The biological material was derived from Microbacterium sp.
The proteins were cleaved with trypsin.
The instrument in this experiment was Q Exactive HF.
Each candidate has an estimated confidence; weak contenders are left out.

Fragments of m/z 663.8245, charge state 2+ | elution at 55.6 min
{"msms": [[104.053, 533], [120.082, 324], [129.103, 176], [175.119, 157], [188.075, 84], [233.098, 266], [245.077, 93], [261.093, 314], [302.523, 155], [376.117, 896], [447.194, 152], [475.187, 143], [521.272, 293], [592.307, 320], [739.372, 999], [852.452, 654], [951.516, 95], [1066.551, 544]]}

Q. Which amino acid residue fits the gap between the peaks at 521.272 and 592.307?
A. For a gap of 71.035, the match is alanine (A), with residue mass 71.037.

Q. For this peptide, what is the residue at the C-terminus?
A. R, that is, arginine.

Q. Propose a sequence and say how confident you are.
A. MEDVIFAGTSTR (99%)

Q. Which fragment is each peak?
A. immonium M (104.053) | immonium F (120.082) | y1+ (175.119) | a2+ (233.098) | int. ED (245.077) | b2+ (261.093) | b3+ (376.117) | a4+ (447.194) | b4+ (475.187) | y5+ (521.272) | y6+ (592.307) | y7+ (739.372) | y8+ (852.452) | y9+ (951.516) | y10+ (1066.551)

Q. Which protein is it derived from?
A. Chromosome partition protein Smc (smc, A0A4Y3QPT8, Microbacterium testaceum), residues 61 to 72 (shared; other genes: 2).

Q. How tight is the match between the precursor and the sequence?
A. A theoretical m/z of 663.8216 puts the error at +4.4 ppm.

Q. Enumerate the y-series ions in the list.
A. y1, y5, y6, y7, y8, y9 and y10.